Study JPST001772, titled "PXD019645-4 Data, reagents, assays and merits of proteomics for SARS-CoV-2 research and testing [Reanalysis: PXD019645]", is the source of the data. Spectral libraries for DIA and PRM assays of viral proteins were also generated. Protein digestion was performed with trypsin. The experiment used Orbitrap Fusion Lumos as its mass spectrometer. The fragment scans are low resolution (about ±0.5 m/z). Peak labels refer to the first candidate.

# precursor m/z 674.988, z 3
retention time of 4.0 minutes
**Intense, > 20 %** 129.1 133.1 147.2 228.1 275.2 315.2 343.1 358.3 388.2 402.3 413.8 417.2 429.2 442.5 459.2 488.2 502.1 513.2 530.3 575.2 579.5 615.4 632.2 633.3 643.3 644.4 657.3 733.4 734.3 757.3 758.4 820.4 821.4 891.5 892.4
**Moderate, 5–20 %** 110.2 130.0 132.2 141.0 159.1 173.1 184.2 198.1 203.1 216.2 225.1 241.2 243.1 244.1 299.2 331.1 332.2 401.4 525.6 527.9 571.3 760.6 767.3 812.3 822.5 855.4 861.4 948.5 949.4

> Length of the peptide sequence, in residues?
Residues: 21.

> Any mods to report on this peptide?
Yes. The peptide carries the following: carbamidomethylation on C8.

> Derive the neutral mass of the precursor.
2021.942 Da, from (m/z − 1.00728) × 3.

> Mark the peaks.
147.2 y1, 417.2 y4, 488.2 y5, 575.2 y6, 632.2 y7, 733.4 y8, 820.4 y9, 891.5 y10, 216.2 b2, 331.1 b3, 459.2 b4, 530.3 b5, 643.3 b6, 757.3 b7, 129.1 y1-H2O, 198.1 b2-H2O, 513.2 b5-NH3, 633.3 y7 M+1, 734.3 y8 M+1, 821.4 y9 M+1

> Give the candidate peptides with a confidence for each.
KSDQALNC[Carbamidomethyl]GGTASTGSAGNVK
Confidence: firm

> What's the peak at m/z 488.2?
Ion y5 is the peak at m/z 488.2: the last 5 residues (AGNVK), charge 1+.

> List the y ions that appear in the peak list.
y1, y4, y5, y6, y7, y8, y9 and y10.